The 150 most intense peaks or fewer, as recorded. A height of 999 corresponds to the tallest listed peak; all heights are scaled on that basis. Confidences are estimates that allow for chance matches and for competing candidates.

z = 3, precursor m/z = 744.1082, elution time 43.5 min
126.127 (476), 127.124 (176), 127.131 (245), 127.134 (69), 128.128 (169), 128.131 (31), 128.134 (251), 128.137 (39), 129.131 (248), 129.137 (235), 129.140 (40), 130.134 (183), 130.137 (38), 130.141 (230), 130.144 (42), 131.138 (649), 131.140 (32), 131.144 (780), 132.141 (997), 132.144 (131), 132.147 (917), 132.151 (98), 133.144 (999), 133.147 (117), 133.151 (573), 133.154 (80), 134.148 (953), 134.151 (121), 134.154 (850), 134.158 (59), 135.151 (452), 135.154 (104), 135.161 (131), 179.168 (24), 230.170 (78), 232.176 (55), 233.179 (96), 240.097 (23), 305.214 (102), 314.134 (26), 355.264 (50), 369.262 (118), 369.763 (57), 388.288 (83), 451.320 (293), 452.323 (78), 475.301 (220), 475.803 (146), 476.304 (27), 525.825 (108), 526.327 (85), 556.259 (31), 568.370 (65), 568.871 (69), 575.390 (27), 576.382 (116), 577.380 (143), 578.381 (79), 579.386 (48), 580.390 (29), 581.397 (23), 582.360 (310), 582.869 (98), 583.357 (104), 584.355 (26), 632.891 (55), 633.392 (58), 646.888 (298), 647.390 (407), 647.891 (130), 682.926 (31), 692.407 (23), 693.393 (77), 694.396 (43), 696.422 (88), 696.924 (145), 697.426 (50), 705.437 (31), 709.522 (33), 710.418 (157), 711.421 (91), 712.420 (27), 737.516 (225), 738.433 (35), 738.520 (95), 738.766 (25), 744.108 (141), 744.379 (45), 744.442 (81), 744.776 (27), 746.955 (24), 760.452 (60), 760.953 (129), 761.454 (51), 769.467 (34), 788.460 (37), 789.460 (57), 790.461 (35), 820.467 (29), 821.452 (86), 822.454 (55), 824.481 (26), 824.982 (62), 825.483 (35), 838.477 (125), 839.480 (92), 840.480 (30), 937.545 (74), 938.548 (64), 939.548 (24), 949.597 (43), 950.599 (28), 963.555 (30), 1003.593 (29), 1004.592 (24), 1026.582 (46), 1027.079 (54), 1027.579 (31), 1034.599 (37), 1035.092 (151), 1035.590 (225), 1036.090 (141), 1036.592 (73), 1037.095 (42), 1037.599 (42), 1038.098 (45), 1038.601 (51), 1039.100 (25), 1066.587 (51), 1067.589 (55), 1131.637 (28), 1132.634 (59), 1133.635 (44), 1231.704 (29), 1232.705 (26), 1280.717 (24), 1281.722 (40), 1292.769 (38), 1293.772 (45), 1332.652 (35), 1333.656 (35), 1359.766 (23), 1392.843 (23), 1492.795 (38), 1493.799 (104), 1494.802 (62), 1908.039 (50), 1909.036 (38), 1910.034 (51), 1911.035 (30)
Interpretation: (+304.21)-K(+304.21)PDTIEVQQMK(+304.21) at M+1 (confidence 90%)
Mods: a TMTpro tag on the N-terminus, a TMTpro tag on K1 and a TMTpro tag on K11
Molecular formula: C80[13C]21H172N18[15N]6O28S
Monoisotopic mass: 2228.3020 Da
Explained intensity: 82%
Cleavages seen: 9 of 10
Measured neutral mass: 2229.303 Da (M+1 peak)
Residues the ladder does not order: P2-D3
Peak assignments:
126.13,tag reporter
127.12,tag reporter
127.13,tag reporter
127.13,tag reporter
128.13,tag reporter
128.13,tag reporter
128.13,tag reporter
128.14,tag reporter
129.13,tag reporter
129.14,tag reporter
129.14,tag reporter
130.13,tag reporter
130.14,tag reporter
130.14,tag reporter
130.14,tag reporter
131.14,tag reporter
131.14,tag reporter
131.14,tag reporter
132.14,tag reporter
132.14,tag reporter
132.15,tag reporter
132.15,tag reporter
133.14,tag reporter
133.15,tag reporter
133.15,tag reporter
133.15,tag reporter
134.15,tag reporter
134.15,tag reporter
134.15,tag reporter
134.16,tag reporter
135.15,tag reporter
135.15,tag reporter
135.16,tag reporter
305.21,whole tag
314.13,PDT internal
369.26,b1(2+)
369.76,b1(2+) isotope
451.32,y1
452.32,y1 isotope
475.30,b3(2+)
475.80,b3(2+) isotope
476.30,b3(2+) 2nd isotope
525.83,b4(2+)
526.33,b4(2+) isotope
556.26,PDTIE internal
582.36,y2
583.36,y2 isotope
646.89,b6(2+)
647.39,b6(2+) isotope
647.89,b6(2+) 2nd isotope
692.41,y3-H2O
693.39,y3-NH3
694.40,y3-NH3 isotope
696.42,b7(2+)
696.92,b7(2+) isotope
697.43,b7(2+) 2nd isotope
709.52,a1
710.42,y3
711.42,y3 isotope
712.42,y3 2nd isotope
737.52,b1
738.52,b1 isotope
760.45,b8(2+)
760.95,b8(2+) isotope
761.45,b8(2+) 2nd isotope
820.47,y4-H2O
821.45,y4-NH3
822.45,y4-NH3 isotope
824.48,b9(2+)
824.98,b9(2+) isotope
825.48,b9(2+) 2nd isotope
838.48,y4
839.48,y4 isotope
840.48,y4 2nd isotope
937.55,y5
938.55,y5 isotope
939.55,y5 2nd isotope
949.60,b3
950.60,b3 isotope
1066.59,y6
1067.59,y6 isotope
1280.72,y8
1281.72,y8 isotope
1292.77,b6
1293.77,b6 isotope
1492.80,y10
1493.80,y10 isotope
1494.80,y10 2nd isotope

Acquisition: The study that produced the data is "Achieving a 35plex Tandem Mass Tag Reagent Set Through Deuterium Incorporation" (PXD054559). The sample under study is from Homo sapiens. Sample conditions: material: cells. For digestion, trypsin was used. Fragmented by HCD.